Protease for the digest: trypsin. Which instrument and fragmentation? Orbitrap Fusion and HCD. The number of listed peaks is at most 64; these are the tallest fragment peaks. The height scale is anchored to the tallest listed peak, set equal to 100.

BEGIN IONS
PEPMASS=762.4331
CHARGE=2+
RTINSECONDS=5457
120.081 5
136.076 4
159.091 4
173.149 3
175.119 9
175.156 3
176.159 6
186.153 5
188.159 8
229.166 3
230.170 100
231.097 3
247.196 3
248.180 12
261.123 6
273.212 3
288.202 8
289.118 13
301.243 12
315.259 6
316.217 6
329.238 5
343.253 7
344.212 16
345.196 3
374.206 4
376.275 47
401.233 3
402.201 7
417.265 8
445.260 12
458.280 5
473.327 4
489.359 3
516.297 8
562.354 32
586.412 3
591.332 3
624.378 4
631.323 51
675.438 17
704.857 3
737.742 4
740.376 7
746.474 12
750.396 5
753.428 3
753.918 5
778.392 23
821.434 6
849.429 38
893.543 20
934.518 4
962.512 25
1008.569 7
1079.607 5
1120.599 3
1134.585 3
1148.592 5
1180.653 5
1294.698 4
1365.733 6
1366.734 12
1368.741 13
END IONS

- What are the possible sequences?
  (+229.16)-NTADFALWK(+229.16) (99%)

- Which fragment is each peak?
  376.275 [y1], 562.354 [y2], 675.438 [y3], 746.474 [y4], 893.543 [y5], 1008.569 [y6], 1079.607 [y7], 1180.653 [y8], 344.212 [b1], 445.260 [b2], 516.297 [b3], 631.323 [b4], 778.392 [b5], 849.429 [b6], 962.512 [b7], 1148.592 [b8], 316.217 [a1], 417.265 [a2], 750.396 [a5], 821.434 [a6], 934.518 [a7], 1120.599 [a8], 753.428 [parent-H2O++], 753.918 [parent-NH3++], 120.081 [immonium F], 159.091 [immonium W], 230.170 [whole tag]

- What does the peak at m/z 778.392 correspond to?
  The peak at m/z 778.392 comes from b5, that is, the first 5 residues (NTADF), charge 1+.

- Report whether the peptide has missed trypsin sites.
  Count: 0.

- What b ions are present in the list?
  b1, b2, b3, b4, b5, b6, b7 and b8.